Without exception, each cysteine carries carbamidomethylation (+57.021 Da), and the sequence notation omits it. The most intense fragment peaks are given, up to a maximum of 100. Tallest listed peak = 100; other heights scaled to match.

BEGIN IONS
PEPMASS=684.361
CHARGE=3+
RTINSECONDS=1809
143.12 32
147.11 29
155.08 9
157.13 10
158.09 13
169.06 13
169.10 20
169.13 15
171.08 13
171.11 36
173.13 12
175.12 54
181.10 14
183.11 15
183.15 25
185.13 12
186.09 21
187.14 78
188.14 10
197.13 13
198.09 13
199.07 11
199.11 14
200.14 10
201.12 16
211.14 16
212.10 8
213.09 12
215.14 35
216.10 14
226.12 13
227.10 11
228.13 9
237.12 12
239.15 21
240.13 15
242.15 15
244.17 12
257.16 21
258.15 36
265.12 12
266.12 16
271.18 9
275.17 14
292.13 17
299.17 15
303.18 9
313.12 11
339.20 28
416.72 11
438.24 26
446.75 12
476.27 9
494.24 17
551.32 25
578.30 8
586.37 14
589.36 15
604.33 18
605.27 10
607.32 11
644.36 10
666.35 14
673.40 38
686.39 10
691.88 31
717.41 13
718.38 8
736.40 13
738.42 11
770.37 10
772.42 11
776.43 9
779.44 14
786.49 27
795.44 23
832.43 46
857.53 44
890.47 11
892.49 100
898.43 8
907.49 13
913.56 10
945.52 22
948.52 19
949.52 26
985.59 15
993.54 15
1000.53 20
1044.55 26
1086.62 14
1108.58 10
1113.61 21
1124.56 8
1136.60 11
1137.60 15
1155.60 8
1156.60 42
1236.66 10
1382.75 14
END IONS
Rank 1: LGQSDPAPLQHQLDIYQK (confident, 99%)
Chemical formula: C91H143N25O29 | Cleavages seen: 11 of 17 | Source protein: transketolase (TKT, H0UT42) | Protein positions: 156-173 | Organism: Cavia porcellus | Neutral mass: 2050.061 Da | Stretches of unproven order: L1-G2, S4-A7, P8-Q10
Assigned peaks:
143.12 → a2
147.11 → y1
171.11 → b2
257.16 → y2-H2O
258.15 → y2-NH3
271.18 → a3
275.17 → y2
299.17 → b3
339.20 → PLQ internal
438.24 → y3
476.27 → PLQH internal
494.24 → HQLD internal
551.32 → y4
578.30 → y9-NH3++
604.33 → PLQHQ internal
644.36 → PAPLQH internal
666.35 → y5
691.88 → y11++
717.41 → PLQHQL internal
779.44 → y6
890.47 → y7-NH3
907.49 → y7
1044.55 → y8
1155.60 → y9-NH3
1382.75 → y11

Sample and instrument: The study's record names Rattus norvegicus and Cavia porcellus. Conditions of this sample: run type: fraction series; material: cochlea (whole tissue); health: healthy; extract: SDS-PAGE in-gel trypsin digest; fraction: gel slice 4. The digesting enzyme was trypsin. Instrument: Q Exactive (fragmentation by HCD).